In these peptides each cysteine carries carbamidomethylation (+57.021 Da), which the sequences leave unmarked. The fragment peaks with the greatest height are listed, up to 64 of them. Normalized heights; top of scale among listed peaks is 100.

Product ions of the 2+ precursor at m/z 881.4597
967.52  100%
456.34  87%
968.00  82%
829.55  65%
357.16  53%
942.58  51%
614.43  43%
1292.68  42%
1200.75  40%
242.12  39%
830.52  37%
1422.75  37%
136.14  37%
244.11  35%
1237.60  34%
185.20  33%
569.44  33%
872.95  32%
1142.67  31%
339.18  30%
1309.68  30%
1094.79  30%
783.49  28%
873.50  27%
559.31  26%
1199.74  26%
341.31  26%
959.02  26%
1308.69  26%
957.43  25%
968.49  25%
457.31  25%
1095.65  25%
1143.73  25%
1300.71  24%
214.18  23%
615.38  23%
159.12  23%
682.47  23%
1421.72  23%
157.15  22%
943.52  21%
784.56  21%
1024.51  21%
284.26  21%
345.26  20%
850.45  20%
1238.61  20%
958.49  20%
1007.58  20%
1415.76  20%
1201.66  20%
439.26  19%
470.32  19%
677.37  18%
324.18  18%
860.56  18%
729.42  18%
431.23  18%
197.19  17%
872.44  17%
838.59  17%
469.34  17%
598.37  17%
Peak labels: 136.14 is Y immonium | 157.15 is y1-H2O | 214.18 is a2 or y2-H2O | 242.12 is b2 | 324.18 is b3-NH3 | 341.31 is b3 | 345.26 is y3 | 559.31 is y5 | 729.42 is y7 | 872.44 is parent-H2O 2+ | 1007.58 is y9 | 1237.60 is y11 | 1238.61 is y11 isotope | 1308.69 is y12 | 1421.72 is y13
Putative peptide: QLVLADDYDGLVDLGR
How sure: fairly high, 90%
Also possible: none
Molecular formula: C77H124N20O27
Backbone bonds with an ion: 8 of 15
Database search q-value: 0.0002
Source protein: Methionine synthase (Nmar_1267, A9A1I4)
Protein positions: 38-53
Taxon: Nitrosopumilus maritimus
Measured neutral mass: 1760.905 Da
Order taken from the database: Q1-L2, Y8-D9, G10-L11, V12-D13, L14-R16

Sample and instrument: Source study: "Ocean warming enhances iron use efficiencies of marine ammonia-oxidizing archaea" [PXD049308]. The analysed material came from Nitrosopumilus maritimus SCM1. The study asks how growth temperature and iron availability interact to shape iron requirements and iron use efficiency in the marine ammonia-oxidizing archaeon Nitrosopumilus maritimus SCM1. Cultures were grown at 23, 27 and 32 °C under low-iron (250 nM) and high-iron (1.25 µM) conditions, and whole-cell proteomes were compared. The sample: strain: SCM1; material: whole cells; medium: trace metal clean medium with 1 mM ammonia. The sample was digested using trypsin. MS used: Orbitrap Fusion. The fragment scans are low resolution (about ±0.5 m/z).